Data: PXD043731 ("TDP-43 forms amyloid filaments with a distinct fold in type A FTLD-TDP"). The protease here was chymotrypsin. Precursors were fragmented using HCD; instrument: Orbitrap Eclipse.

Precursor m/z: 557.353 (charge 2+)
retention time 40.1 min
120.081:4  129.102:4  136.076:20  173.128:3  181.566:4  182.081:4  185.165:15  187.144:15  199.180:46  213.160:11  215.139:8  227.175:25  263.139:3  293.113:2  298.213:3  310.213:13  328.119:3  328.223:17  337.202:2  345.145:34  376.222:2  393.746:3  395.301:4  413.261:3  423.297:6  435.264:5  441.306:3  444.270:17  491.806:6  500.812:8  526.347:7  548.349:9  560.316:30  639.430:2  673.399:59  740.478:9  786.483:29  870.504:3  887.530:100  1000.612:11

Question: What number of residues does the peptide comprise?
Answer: Number of residues: 10.

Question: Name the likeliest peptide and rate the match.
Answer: ILTIIGRAKE
Probability correct: 99%
Competing matches: -

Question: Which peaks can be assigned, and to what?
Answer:
- 560.316: y5
- 673.399: y6
- 337.202: y6++
- 786.483: y7
- 393.746: y7++
- 887.530: y8
- 444.270: y8++
- 1000.612: y9
- 500.812: y9++
- 227.175: b2
- 328.223: b3
- 441.306: b4
- 870.504: y8-NH3
- 435.264: y8-H2O++
- 491.806: y9-H2O++
- 310.213: b3-H2O
- 423.297: b4-H2O
- 199.180: a2
- 548.349: prec-H2O++
- 187.144: int LT-CO
- 215.139: int LT
- 413.261: int GRAK

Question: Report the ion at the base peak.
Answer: Assignment for m/z 887.530: y8, i.e. the last 8 residues (TIIGRAKE), charge 1+.

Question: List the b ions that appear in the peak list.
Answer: b2, b3 and b4.